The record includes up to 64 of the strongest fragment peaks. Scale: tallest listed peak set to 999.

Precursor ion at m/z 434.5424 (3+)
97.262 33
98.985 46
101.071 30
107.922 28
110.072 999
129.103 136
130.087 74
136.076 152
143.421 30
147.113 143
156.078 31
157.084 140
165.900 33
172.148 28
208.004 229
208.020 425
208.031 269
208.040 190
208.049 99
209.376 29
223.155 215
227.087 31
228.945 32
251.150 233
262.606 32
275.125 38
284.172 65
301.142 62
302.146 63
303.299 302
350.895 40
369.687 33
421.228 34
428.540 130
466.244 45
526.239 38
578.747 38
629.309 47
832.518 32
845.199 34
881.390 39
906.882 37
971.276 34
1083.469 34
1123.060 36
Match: HLSQYHDHHK
Confidence: 99%
Chemical formula: C57H80N20O16 | Calculated monoisotopic mass: 1300.6061 Da | Precursor error: -0.6 ppm | Matched intensity: 50% | Bond coverage: 6 of 9 | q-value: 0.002 | Precursor neutral mass: 1300.605 Da | Residues the ladder does not order: H1-L2, S3-Q4, H6-D7
Fragment matches: 101.07 (imm(Q)), 110.07 (imm(H)), 129.10 (y1-H2O), 130.09 (y1-NH3), 136.08 (imm(Y)), 147.11 (y1), 223.16 (a2), 251.15 (b2), 275.13 (int HH), 284.17 (y2), 421.23 (y3), 428.54 (prec-H2O+++), 466.24 (b4), 526.24 (y8++), 629.31 (b5), 881.39 (b7)

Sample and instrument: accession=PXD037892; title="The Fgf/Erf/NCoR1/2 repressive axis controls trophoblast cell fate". The material is from Mus musculus. Recorded for this sample: strain: TSGFP trophoblast stem cell line; material: trophoblast stem cells; genotype: Tbl1x-3xFlag overexpression; treatment: PD0325901; dose: 3 µM; extract: anti-FLAG co-immunoprecipitation of nuclear extract, on-bead digest; method: Q Exactive HF. Cleaved with trypsin. The method of fragmentation was HCD.